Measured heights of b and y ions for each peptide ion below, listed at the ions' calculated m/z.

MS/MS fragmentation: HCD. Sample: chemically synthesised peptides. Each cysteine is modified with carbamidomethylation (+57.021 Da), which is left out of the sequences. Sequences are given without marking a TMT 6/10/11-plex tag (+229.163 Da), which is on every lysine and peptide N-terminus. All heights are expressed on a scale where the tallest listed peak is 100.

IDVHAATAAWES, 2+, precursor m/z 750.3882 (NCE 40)
106.050 2 y1+
343.254 8 b1+
418.745 76 b6++
458.281 100 b2+
469.269 33 b7++
504.787 20 b8++
540.306 8 b9++
557.350 94 b3+
694.409 41 b4+
765.446 24 b5+
836.483 10 b6+
937.530 6 b7+
1008.568 6 b8+
1079.605 2 b9+

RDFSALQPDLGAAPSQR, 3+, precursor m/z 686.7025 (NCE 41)
175.119 35 y1+
193.639 3 b1++
244.135 3 y4++
251.153 17 b2++
303.178 6 y2+
324.687 2 b3++
368.203 17 b4++
386.271 10 b1+
403.722 41 b5++
460.264 31 b6++
487.262 48 y4+
501.298 13 b2+
524.293 42 b7++
558.299 28 y5+
629.337 23 y6+
630.333 35 b9++
648.367 4 b3+
686.358 95 y7+
715.385 4 b11++
735.399 19 b4+
799.442 100 y8+
806.436 63 b5+
914.469 34 y9+
919.520 45 b6+
1011.522 74 y10+
1047.578 23 b7+
1139.580 3 y11+
1259.658 6 b9+

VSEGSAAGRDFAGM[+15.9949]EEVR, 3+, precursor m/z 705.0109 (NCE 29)
175.119 35 y1+
274.187 100 y2+
329.239 20 b1+
403.230 14 y3+
416.271 3 b2+
522.785 17 b9++
545.313 15 b3+
580.299 39 b10++
602.335 4 b4+
641.796 2 y11++
653.833 7 b11++
689.367 22 b5+
717.862 13 b13++
736.329 9 y6+
760.404 20 b6+
784.860 9 y15++
791.380 8 b14++
807.367 7 y7+
831.441 12 b7+
849.381 2 y16++
855.901 14 b15++
892.897 13 y17++
920.423 64 b16++
954.435 11 y8+
969.957 13 b17++
1069.462 7 y9+

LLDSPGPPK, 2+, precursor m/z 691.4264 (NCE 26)
343.254 25 b1+
362.731 2 y5++
376.276 5 y1+
456.338 17 b2+
473.328 6 y2+
570.381 26 y3+
571.365 100 b3+
627.403 18 y4+
658.397 43 b4+
724.456 52 y5+
755.450 2 b5+
811.488 72 y6+
812.472 29 b6+
909.524 2 b7+
926.514 14 y7+
1039.599 15 y8+

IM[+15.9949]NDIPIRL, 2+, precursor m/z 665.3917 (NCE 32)
288.203 2 y2+
343.254 13 b1+
490.290 2 b2+
498.340 25 y4+
599.844 13 b8++
611.424 100 y5+
719.360 50 b4+
726.451 2 y6+
832.444 16 b5+
840.494 2 y7+
987.529 4 y8+
1042.580 2 b7+

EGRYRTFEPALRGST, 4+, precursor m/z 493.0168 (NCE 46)
120.066 37 y1+
207.098 7 y2+
286.671 39 b3++
297.838 29 b5+++
331.521 10 b6+++
351.201 8 y7++
359.213 51 b1+
368.203 7 b4++
380.543 18 b7+++
416.234 22 b2+
420.220 19 y4+
423.558 63 b8+++
446.254 21 b5++
455.909 93 b9+++
479.588 38 b10+++
496.777 5 b6++
517.282 16 b11+++
533.304 57 y5+
537.618 6 y14+++
539.780 23 y10++
570.312 10 b7++
604.341 82 y6+
634.833 26 b8++
683.359 28 b9++
701.394 100 y7+
718.878 22 b10++
775.420 5 b11++
830.437 7 y8+
977.505 6 y9+

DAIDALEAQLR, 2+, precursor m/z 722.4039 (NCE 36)
175.119 45 y1+
288.203 8 y2+
345.197 49 b1+
416.234 38 b2+
487.299 51 y4+
529.318 24 b3+
616.341 7 y5+
644.345 100 b4+
715.382 79 b5+
729.425 9 y6+
800.462 98 y7+
828.466 42 b6+
915.489 27 y8+
957.509 37 b7+
1028.546 34 b8+
1099.611 39 y10+
1156.605 13 b9+
1269.689 9 b10+